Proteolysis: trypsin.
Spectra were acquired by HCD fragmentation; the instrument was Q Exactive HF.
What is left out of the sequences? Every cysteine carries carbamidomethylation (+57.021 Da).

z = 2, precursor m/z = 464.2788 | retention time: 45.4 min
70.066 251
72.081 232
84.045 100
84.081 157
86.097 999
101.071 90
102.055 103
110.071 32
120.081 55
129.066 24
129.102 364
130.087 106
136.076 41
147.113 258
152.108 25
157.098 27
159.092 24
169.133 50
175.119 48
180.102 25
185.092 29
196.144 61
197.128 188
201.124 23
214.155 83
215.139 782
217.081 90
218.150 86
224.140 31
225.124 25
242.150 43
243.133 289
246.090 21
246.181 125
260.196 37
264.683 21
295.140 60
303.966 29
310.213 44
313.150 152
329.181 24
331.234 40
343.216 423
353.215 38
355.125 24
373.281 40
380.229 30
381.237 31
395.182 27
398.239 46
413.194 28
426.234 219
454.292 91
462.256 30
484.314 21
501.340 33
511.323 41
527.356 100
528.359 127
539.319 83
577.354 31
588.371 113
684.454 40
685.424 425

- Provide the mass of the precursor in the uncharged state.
  In daltons, 926.543, from (m/z − 1.00728) × 2.

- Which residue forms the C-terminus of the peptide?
  K, lysine.

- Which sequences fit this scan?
  LEPSQLLK
Chance of being right: 99%

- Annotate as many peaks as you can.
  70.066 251 immonium P
72.081 232 none
84.045 100 immonium E-H2O
84.081 157 immonium K-NH3
86.097 999 immonium L/I
101.071 90 immonium Q
102.055 103 immonium E
110.071 32 none
120.081 55 none
129.066 24 none
129.102 364 y1-H2O
130.087 106 y1-NH3
136.076 41 none
147.113 258 y1
152.108 25 none
157.098 27 internal-PS-CO
159.092 24 none
169.133 50 none
175.119 48 none
180.102 25 none
185.092 29 internal-PS
196.144 61 none
197.128 188 none
201.124 23 none
214.155 83 internal-QL-CO
215.139 782 a2
217.081 90 none
218.150 86 none
224.140 31 none
225.124 25 b2-H2O
242.150 43 internal-QL
243.133 289 b2
246.090 21 none
246.181 125 none
260.196 37 y2
264.683 21 none
295.140 60 internal-PSQ-H2O
303.966 29 none
310.213 44 none
313.150 152 internal-PSQ
329.181 24 internal-SQL
331.234 40 none
343.216 423 y6²⁺
353.215 38 none
355.125 24 none
373.281 40 y3
380.229 30 none
381.237 31 none
395.182 27 none
398.239 46 none
413.194 28 none
426.234 219 internal-PSQL
454.292 91 none
462.256 30 none
484.314 21 y4-NH3
501.340 33 y4
511.323 41 none
527.356 100 none
528.359 127 none
539.319 83 internal-PSQLL
577.354 31 none
588.371 113 y5
684.454 40 none
685.424 425 y6

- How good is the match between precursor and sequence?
  The calculated m/z comes out at 464.2791, for an error of -0.7 ppm.

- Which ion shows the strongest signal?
  For m/z 86.097, the assignment is immonium L/I: the immonium ion of leucine or isoleucine.

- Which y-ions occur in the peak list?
  y1, y2, y3, y4, y5 and y6.

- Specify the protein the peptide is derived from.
  Titin (Ttn, A2ASS6), residues 5193 to 5200.